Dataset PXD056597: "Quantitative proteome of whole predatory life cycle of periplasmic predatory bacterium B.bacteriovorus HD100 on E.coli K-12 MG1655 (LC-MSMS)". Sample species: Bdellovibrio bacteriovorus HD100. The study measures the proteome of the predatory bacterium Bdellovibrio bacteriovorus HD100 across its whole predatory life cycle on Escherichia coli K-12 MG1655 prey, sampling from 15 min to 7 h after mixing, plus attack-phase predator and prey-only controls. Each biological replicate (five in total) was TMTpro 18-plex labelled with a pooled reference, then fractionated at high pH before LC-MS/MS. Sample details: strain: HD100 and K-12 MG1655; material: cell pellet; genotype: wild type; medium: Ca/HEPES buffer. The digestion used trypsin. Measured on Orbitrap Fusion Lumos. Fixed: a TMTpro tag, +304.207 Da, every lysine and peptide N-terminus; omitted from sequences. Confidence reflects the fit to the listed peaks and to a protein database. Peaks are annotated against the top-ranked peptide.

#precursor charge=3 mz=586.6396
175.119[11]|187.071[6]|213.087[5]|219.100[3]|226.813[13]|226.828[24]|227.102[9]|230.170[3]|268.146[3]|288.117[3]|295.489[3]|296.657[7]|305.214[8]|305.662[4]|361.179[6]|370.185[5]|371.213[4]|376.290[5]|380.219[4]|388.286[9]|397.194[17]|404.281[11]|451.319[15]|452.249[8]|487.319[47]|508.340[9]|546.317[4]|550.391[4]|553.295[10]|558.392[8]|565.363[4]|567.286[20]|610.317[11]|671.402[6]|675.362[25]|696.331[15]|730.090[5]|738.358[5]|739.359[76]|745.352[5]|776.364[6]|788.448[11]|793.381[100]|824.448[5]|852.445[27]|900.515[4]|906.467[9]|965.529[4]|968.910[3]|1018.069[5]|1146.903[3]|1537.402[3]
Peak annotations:
175.119  y1 +R
567.286  y4 +YQT
696.331  y5 +E
793.381  y6 +P
397.194  y6²⁺
906.467  y7 +L
452.249  b1 +M[Oxidation]
553.295  b2 +T
610.317  b3 +G
739.359  b4 +E
852.445  b5 +I
965.529  b6 +L
546.317  b3-CH4SO
675.362  b4-CH4SO
788.448  b5-CH4SO
824.448  a5
187.071  internal-GE
227.102  internal-PE
288.117  internal-TGE
305.214  intact tag
Potential peptides:
1. M[Oxidation]TGEILPEYQTR [99%]
PTMs: oxidation on M1; Formula: C70[13C]7H125N17[15N]2O25S; Precursor error: -1.2 ppm; Explained intensity: 61%; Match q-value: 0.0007; Protein: Transcriptional regulator, MarR family (Bd0646, Q6MQ39); Species: Bdellovibrio bacteriovorus; Observed mass: 1756.897 Da